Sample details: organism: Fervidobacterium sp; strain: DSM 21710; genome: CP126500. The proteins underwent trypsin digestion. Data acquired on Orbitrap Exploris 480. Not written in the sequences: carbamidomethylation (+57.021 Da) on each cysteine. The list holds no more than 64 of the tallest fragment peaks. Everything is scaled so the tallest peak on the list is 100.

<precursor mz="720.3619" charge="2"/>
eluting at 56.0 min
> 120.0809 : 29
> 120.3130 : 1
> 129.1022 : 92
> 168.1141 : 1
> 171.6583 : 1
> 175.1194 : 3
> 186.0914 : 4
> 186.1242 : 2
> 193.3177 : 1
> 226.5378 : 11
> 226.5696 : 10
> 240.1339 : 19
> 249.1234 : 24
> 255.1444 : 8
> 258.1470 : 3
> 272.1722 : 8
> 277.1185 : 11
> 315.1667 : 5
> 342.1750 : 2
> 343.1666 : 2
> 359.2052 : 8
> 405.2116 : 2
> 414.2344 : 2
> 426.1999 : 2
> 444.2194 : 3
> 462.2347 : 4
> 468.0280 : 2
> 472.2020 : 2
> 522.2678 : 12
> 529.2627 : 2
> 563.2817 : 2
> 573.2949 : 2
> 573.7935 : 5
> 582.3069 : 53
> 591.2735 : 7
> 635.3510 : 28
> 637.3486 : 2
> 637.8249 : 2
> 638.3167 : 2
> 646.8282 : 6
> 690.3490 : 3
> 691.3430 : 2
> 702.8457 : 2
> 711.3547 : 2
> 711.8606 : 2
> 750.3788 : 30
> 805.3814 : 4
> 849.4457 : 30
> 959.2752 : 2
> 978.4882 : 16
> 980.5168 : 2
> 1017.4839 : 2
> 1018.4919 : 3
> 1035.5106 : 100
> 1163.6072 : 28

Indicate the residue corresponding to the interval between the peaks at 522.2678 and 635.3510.
The gap amounts to 113.0832; the matching residue is leucine or isoleucine (L/I) at residue mass 113.0841.

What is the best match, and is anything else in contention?
FEKGEVDIYSPR
Match probability: 99%

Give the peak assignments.
imm. F = 120.0809, y1+ = 175.1194, internal KG = 186.1242, internal EK-H2O = 240.1339, a2+ = 249.1234, y2-NH3+ = 255.1444, internal EK = 258.1470, y2+ = 272.1722, b2+ = 277.1185, internal EKG = 315.1667, y3-NH3+ = 342.1750, y3+ = 359.2052, b3+ = 405.2116, internal KGEV = 414.2344, b4+ = 462.2347, y4+ = 522.2678, a5+ = 563.2817, y10-NH3++ = 573.7935, y10++ = 582.3069, b5+ = 591.2735, y5+ = 635.3510, y11-H2O++ = 637.8249, y11-NH3++ = 638.3167, y11++ = 646.8282, b6+ = 690.3490, parent-H2O++ = 711.3547, parent-H2O++ isotope = 711.8606, y6+ = 750.3788, y7+ = 849.4457, y8+ = 978.4882, y9-NH3+ = 1018.4919, y9+ = 1035.5106, y10+ = 1163.6072

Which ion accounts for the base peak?
For m/z 1035.5106, the assignment is y9+: the last 9 residues (GEVDIYSPR), charge 1+.